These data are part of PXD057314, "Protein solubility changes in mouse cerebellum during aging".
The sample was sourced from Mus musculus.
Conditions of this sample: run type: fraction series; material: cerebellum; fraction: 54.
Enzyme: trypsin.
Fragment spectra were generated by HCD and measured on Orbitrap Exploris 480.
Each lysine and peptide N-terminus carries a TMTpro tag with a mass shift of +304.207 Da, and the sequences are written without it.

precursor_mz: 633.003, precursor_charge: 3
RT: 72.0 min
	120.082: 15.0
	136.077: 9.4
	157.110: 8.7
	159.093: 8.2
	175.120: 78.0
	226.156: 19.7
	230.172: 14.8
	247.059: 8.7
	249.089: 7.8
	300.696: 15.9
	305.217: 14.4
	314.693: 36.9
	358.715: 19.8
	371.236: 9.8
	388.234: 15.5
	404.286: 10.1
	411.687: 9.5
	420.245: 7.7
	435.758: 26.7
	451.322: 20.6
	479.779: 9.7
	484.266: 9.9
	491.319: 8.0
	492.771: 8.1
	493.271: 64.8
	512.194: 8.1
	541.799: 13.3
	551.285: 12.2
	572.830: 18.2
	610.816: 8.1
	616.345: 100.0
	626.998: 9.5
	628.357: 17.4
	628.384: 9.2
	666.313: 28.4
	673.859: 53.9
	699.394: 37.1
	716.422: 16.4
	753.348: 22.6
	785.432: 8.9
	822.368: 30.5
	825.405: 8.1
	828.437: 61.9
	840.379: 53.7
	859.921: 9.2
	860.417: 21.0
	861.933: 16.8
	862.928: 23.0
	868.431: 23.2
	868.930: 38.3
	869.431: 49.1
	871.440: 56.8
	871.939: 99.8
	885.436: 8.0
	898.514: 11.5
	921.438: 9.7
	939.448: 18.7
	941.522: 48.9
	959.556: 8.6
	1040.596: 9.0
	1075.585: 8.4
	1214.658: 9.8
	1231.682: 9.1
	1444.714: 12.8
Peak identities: 175.120 y1 +R | 388.234 y3 +VN | 716.422 y6 +ATR | 358.715 y6^2+ | 479.779 y8^2+ +LE | 572.830 y10^2+ +SV | 1231.682 y11 +S | 616.345 y11^2+ | 673.859 y12^2+ +D | 551.285 b2 +MD | 666.313 b3 +D | 753.348 b4 +S | 840.379 b5 +S | 939.448 b6 +V | 157.110 y1-H2O | 628.357 y5-NH3 | 699.394 y6-NH3 | 828.437 y7-NH3 | 941.522 y8-NH3 | 1040.596 y9-NH3 | 1214.658 y11-NH3 | 1444.714 y13-NH3 | 822.368 b5-H2O | 921.438 b6-H2O | 626.998 precursor-H2O^3+ | 305.217 cleaved tag
Best candidate: MDDSSVLEATRVNR, 0.99
Theoretical neutral mass: 1895.9696 Da | Cleavages seen: 8 of 13 | From protein: Isoform 2 of PALM2-AKAP2 fusion protein (Pakap, O54931-2) | Organism: Mus musculus